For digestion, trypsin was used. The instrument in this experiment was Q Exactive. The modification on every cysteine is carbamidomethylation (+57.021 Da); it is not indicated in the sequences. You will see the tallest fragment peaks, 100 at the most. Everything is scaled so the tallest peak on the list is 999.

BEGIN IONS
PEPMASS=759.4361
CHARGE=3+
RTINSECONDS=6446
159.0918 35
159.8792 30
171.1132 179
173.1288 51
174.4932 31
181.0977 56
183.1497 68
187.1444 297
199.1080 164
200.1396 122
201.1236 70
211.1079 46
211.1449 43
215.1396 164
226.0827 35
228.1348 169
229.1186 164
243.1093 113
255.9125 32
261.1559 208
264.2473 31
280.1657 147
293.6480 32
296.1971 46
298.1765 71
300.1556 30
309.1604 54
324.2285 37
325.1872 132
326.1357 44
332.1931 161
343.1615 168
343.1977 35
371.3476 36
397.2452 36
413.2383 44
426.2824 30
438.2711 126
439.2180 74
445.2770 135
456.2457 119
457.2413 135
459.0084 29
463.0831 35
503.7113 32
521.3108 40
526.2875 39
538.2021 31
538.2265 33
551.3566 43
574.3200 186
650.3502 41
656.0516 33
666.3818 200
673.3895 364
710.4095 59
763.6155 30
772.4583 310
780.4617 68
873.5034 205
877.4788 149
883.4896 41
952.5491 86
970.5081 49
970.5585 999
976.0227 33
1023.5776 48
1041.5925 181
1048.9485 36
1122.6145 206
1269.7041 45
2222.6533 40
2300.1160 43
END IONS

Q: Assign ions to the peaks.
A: {"y3 +GGK": 261.16, "y4 +A": 332.19, "y5 +L": 445.28, "y6 +E": 574.32, "y7 +V": 673.39, "y8 +V": 772.46, "y9 +T": 873.50, "y10 +P": 970.56, "y11 +A": 1041.59, "y13 +DI": 1269.70, "b2 +TL": 215.14, "b3 +Q": 343.20, "b4 +N": 457.24, "b7 +PIL": 780.46, "b10 +NID": 1122.61, "y10-H2O": 952.55, "y11-H2O": 1023.58, "b3-H2O": 325.19, "b6-NH3": 650.35, "b8-NH3": 877.48, "a2": 187.14, "internal PT-CO": 171.11, "internal TV-CO": 173.13, "internal PT-H2O": 181.10, "internal PI-CO": 183.15, "internal PT": 199.11, "internal LN-CO": 200.14, "internal TV": 201.12, "internal PI": 211.14, "internal LN": 228.13, "internal ID": 229.12, "internal QN": 243.11, "internal PTV-H2O": 280.17, "internal PTV": 298.18, "internal DIA": 300.16, "internal PIL": 324.23, "internal NID": 343.16, "internal PTVV": 397.25, "internal IDIA": 413.24, "internal NPIL": 438.27, "internal LNID": 456.25, "internal PTVVE": 526.29, "internal PILNI": 551.36, "internal PILNID": 666.38}

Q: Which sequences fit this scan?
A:
#1 TLQNPILNIDIAPTVVELAGGK 99%

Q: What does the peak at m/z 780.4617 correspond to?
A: The m/z 780.4617 peak is b7, meaning the first 7 residues (TLQNPIL), charge 1+.

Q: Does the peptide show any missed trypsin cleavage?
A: None.

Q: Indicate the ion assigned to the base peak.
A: The ion y10 accounts for m/z 970.5585: the last 10 residues (PTVVELAGGK), charge 1+.

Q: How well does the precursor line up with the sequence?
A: The mass error is +3.4 ppm, as the calculated m/z is 759.4335.